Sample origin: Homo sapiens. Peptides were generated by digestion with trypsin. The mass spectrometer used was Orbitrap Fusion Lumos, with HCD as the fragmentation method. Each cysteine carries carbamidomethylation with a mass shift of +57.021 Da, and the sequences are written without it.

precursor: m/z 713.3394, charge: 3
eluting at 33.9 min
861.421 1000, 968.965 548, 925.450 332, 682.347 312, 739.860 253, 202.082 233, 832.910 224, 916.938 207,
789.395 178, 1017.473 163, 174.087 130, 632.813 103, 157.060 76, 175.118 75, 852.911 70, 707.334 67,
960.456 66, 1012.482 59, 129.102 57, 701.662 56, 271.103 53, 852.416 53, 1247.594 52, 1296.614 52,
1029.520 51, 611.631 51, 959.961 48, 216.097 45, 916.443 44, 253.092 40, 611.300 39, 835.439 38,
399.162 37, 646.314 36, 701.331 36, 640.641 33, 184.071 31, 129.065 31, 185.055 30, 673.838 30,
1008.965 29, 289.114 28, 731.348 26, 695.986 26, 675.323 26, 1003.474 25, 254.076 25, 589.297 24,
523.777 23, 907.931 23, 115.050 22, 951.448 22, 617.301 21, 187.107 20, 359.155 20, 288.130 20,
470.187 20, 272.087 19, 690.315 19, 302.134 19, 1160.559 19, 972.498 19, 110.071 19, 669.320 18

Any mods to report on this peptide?
No modifications to list.

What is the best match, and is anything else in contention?
NSSQGSVDVSMGHSSFISRR, 0.99

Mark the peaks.
110.07 (H immonium), 174.09 (a2), 175.12 (y1), 184.07 (b2-H2O), 185.06 (b2-NH3), 187.11 (int. SV), 202.08 (b2), 216.10 (int. SQ), 271.10 (b3-H2O), 272.09 (b3-NH3), 289.11 (b3), 302.13 (int. SVD), 359.16 (int. GSVD), 399.16 (b4-H2O), 523.78 (y9²⁺), 589.30 (y10²⁺), 617.30 (y17³⁺), 632.81 (y11²⁺), 646.31 (y18³⁺), 673.84 (y12-NH3²⁺), 675.32 (y19³⁺), 682.35 (y12²⁺), 707.33 (parent-H2O³⁺), 731.35 (y13-NH3²⁺), 739.86 (y13²⁺), 789.40 (y14²⁺), 832.91 (y15²⁺), 835.44 (y7-NH3), 852.42 (y16-H2O²⁺), 852.91 (y16-NH3²⁺), 861.42 (y16²⁺), 916.44 (y17-H2O²⁺), 916.94 (y17-NH3²⁺), 925.45 (y17²⁺), 959.96 (y18-H2O²⁺), 960.46 (y18-NH3²⁺), 968.97 (y18²⁺), 972.50 (y8-NH3), 1003.47 (y19-H2O²⁺), 1012.48 (y19²⁺), 1029.52 (y9-NH3), 1160.56 (y10-NH3), 1247.59 (y11-NH3)